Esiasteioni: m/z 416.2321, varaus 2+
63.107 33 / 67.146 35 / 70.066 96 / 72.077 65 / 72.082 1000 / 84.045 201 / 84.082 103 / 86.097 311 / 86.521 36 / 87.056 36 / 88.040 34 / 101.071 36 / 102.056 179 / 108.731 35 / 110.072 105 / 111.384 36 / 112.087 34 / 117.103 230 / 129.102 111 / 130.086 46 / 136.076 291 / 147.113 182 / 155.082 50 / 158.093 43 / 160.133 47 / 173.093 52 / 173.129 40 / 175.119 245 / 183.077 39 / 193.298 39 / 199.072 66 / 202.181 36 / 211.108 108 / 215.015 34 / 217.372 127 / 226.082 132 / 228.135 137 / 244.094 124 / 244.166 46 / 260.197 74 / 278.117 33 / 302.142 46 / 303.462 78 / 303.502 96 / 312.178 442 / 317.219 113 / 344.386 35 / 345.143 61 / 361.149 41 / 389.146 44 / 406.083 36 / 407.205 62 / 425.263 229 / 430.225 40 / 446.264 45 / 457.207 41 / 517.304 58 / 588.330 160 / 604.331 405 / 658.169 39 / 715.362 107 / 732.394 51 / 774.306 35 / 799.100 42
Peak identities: imm(V) at 72.082, imm(E-H2O) at 84.045, imm(K-NH3) at 84.082, imm(L/I) at 86.097, imm(Q) at 101.071, imm(E) at 102.056, y1-H2O at 129.102, y1-NH3 at 130.086, y1 at 147.113, b2-NH3 at 211.108, b2 at 228.135, y2 at 260.197, y3 at 317.219, internal SAEG at 345.143, y4 at 446.264, y5 at 517.304, y6 at 604.331, y7-NH3 at 715.362, y7 at 732.394
Call: VQSAEGIK (confidence 99%)
Mods: none | Chemical formula: C35H62N10O13 | Intensity explained: 47% | Backbone bonds with an ion: 7 of 7 | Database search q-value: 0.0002 | Organism: Drosophila melanogaster | Neutral mass: 830.450 Da | Residues whose order the peaks leave open: none

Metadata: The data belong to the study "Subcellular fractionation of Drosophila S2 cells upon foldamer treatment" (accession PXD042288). The specimen is from Drosophila melanogaster. Experimental condition: material: cultured cells; medium: Schneider's Drosophila medium; time: 48 h. Proteins were proteolysed with trypsin. Instrument: Q Exactive HF, HCD.